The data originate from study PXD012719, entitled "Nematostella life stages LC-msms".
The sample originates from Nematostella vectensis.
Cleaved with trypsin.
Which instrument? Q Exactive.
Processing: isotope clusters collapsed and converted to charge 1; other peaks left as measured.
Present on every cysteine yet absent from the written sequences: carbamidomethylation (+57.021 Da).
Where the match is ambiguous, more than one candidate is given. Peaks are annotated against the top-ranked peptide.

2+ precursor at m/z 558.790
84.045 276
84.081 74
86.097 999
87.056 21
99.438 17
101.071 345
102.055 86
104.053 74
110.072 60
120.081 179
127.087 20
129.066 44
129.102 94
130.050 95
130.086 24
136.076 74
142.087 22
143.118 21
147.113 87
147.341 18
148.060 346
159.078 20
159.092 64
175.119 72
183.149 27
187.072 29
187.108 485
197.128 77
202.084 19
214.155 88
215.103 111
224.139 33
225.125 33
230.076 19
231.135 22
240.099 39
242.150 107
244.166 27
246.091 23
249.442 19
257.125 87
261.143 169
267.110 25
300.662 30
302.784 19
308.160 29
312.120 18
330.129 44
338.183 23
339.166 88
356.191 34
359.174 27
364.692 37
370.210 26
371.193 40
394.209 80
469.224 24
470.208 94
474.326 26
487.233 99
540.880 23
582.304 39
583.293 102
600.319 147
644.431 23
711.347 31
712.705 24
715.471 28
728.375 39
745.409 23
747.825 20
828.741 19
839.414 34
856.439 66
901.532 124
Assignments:
84.045,imm E-H2O
86.097,imm L/I
87.056,imm N
101.071,a1
102.055,imm E
104.053,imm M
130.050,y1-H2O
148.060,y1
214.155,a2
224.139,b2-H2O
225.125,b2-NH3
242.150,b2
246.091,internal NM
257.125,internal QQ
261.143,y2
338.183,b3-H2O
339.166,b3-NH3
356.191,b3
359.174,internal LNM
370.210,internal LQQ
371.193,y3-H2O
469.224,b4-H2O
470.208,b4-NH3
487.233,b4
582.304,b5-H2O
583.293,b5-NH3
600.319,b5
711.347,b6-NH3
728.375,b6
839.414,b7-NH3
856.439,b7
Possible identities:
- QLNMLQQLE (prob. 99%)
Calculated monoisotopic mass: 1115.5645 Da
Backbone bonds with an ion: 7 of 8
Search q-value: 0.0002
Protein: AP complex subunit sigma (NEMVEDRAFT_v1g101531, A7S269)
Neutral mass: 1115.565 Da
Order taken from the database: Q1-L2